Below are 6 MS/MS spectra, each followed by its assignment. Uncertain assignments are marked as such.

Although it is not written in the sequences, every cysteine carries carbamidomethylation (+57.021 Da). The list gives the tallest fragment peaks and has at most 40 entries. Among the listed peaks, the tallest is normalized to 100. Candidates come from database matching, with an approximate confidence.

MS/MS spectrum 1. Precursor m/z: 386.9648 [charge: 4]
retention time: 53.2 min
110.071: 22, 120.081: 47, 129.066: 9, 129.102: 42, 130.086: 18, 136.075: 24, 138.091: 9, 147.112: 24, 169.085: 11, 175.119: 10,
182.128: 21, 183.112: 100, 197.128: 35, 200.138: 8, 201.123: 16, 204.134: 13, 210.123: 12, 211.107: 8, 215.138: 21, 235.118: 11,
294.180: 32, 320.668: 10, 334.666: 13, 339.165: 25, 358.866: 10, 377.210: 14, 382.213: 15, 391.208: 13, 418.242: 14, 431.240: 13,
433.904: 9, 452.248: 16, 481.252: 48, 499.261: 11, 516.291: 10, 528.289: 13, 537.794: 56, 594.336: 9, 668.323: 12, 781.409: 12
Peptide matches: {"QVEILNRYPHFK via the M+1 peak": "fairly high, 90%"}
Measured neutral mass: 1543.830 Da (M+1 peak)
Fragment matches: 110.071 immonium H, 120.081 immonium F, 129.102 y1-H2O, 130.086 y1-NH3, 136.075 immonium Y, 147.112 y1, 200.138 a2, 210.123 b2-H2O, 211.107 b2-NH3, 235.118 internal PH, 294.180 y2, 339.165 b3-H2O, 358.866 y8(3+), 382.213 precursor-H2O(4+), 418.242 b7-H2O(2+), 431.240 y3, 452.248 b4-H2O, 481.252 y7(2+), 528.289 y4, 537.794 y8(2+), 594.336 y9(2+)

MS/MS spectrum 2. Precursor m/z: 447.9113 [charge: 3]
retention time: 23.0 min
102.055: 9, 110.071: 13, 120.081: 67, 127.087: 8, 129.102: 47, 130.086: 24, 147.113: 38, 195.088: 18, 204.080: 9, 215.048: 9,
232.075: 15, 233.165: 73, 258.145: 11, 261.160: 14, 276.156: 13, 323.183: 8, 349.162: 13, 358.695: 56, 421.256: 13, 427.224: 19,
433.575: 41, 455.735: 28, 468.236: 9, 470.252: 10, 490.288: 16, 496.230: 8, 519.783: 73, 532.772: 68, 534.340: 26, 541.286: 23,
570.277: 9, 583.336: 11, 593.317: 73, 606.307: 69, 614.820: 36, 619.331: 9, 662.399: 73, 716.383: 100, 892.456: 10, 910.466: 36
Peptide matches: {"[Carbamyl]-LFKGHPETLEK": "fairly high, 95%"}
Measured neutral mass: 1340.712 Da
Fragment matches: 102.055 immonium E, 110.071 immonium H, 120.081 immonium F, 129.102 a1, 130.086 y1-NH3, 147.113 y1, 195.088 internal GH, 258.145 y2-H2O, 276.156 y2, 323.183 internal KGH, 358.695 y6(2+), 427.224 y7(2+), 455.735 y8(2+), 468.236 b8-H2O(2+), 470.252 internal FKGH, 490.288 y4, 519.783 y9(2+), 570.277 internal PETLE, 593.317 y10(2+), 619.331 y5, 716.383 y6, 892.456 y8-H2O, 910.466 y8

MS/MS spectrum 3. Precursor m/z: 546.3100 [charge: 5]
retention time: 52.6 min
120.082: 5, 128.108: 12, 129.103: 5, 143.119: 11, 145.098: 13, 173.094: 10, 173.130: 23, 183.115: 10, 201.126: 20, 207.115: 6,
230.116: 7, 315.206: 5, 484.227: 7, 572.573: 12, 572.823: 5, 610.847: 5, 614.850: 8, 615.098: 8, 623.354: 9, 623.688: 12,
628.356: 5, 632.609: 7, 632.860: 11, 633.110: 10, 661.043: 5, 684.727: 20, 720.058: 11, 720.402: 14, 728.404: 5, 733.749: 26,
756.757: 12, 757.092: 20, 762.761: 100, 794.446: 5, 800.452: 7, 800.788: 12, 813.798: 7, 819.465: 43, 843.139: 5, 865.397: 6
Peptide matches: {"VTAGISFAIPSDRLREFLHRGEKK": "fairly high, 90%"}
Measured neutral mass: 2726.514 Da
Fragment matches: 120.082 immonium F, 129.103 y1-H2O, 145.098 internal TA-CO, 173.094 internal TA, 173.130 a2, 183.115 b2-H2O, 201.126 b2, 230.116 internal TAG, 623.354 y15(3+), 623.688 y15(3+)+i, 661.043 y16(3+), 684.727 y17(3+), 733.749 y18(3+), 762.761 y19(3+), 800.452 y20(3+), 800.788 y20(3+)+i, 819.465 y21(3+), 843.139 y22(3+)

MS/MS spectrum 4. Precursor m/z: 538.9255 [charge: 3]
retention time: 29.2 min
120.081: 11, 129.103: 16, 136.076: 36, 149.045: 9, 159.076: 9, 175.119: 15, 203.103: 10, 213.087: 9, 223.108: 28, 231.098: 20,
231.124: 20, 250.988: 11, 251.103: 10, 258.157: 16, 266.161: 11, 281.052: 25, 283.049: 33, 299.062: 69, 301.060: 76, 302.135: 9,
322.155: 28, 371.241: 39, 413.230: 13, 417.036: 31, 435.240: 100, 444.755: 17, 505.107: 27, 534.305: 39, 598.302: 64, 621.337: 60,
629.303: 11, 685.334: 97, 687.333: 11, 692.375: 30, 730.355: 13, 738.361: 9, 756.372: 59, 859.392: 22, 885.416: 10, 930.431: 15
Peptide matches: {"KHFSETEASYIM[Oxidation]R": "high, 99%"}
Measured neutral mass: 1613.755 Da
Fragment matches: 120.081 immonium F, 136.076 immonium Y, 159.076 internal AS, 175.119 y1, 203.103 internal ET-CO, 213.087 internal ET-H2O, 223.108 internal SY-CO, 231.098 internal ET, 251.103 internal SY, 258.157 y2-CH4SO, 266.161 b2, 302.135 internal TEA, 322.155 y2, 371.241 y3-CH4SO, 413.230 b3, 435.240 y3, 534.305 y4-CH4SO, 598.302 y4, 621.337 y5-CH4SO, 629.303 b5, 685.334 y5, 692.375 y6-CH4SO, 730.355 b6, 738.361 y6-H2O, 756.372 y6, 859.392 b7, 885.416 y7, 930.431 b8

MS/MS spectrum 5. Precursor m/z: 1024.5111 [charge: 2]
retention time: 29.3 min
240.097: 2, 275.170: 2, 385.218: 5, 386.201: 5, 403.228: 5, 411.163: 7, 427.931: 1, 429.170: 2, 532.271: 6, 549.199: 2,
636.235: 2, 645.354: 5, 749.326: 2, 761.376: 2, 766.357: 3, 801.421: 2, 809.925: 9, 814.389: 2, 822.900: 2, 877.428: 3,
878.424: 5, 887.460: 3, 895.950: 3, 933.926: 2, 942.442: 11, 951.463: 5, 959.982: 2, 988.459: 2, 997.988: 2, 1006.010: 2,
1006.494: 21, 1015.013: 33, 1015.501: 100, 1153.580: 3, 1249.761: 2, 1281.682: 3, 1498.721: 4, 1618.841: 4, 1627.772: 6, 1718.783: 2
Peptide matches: {"QQGDHSLKEHELLEQQK via the M+1 peak": "fairly high, 90%"}
Measured neutral mass: 2047.008 Da (M+1 peak)
Fragment matches: 240.097 b2-NH3, 275.170 y2, 385.218 y3-H2O, 386.201 y3-NH3, 403.228 y3, 411.163 b4-H2O, 429.170 b4, 532.271 y4, 549.199 b5-NH3, 636.235 b6-NH3, 645.354 y5, 749.326 b7-NH3, 801.421 y13-NH3(2+), 809.925 y13(2+), 814.389 b14-NH3(2+), 822.900 b14(2+), 878.424 b15-NH3(2+), 895.950 y15(2+), 942.442 b16-NH3(2+), 951.463 y16-NH3(2+), 959.982 y16(2+), 1015.013 precursor-H2O(2+), 1015.501 precursor-NH3(2+), 1153.580 y9, 1281.682 y10, 1498.721 b13-NH3, 1618.841 y13, 1627.772 b14-NH3

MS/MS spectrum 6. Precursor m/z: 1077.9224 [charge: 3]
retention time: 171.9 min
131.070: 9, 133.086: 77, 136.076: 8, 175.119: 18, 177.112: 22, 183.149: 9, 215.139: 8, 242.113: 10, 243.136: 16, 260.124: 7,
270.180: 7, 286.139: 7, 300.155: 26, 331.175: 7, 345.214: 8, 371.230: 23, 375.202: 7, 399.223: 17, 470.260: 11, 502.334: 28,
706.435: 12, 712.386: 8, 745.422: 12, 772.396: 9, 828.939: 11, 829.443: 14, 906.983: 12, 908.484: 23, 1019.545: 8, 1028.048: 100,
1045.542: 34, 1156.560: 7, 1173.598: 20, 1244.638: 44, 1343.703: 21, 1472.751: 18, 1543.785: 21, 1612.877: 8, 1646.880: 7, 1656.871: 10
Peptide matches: {"[Acetyl]-TLQALQIPAAKLEGVLAEVAQHYQDTLIR": "medium, 80%", "TLQALQIPAAK[Acetyl]LEGVLAEVAQHYQDTLIR": "very low, 10%"}
These differ only in where the modification sits.
Measured neutral mass: 3230.745 Da
Fragment matches (best match): 136.076 immonium Y, 175.119 y1, 215.139 internal TL, 243.136 internal LE, 270.180 internal GVL, 286.139 internal EGV, 300.155 internal LEG, 371.230 internal KLE, 399.223 internal LEGV, 502.334 y4, 745.422 y6, 772.396 y13(2+), 828.939 y14(2+), 829.443 y14(2+)+i, 906.983 y16(2+), 908.484 y7, 1028.048 y18(2+), 1045.542 y8, 1173.598 y9, 1244.638 y10, 1343.703 y11, 1472.751 y12, 1543.785 y13, 1656.871 y14

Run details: The biological source of the sample is Homo sapiens. Proteins were proteolysed with trypsin. Precursors were fragmented using HCD.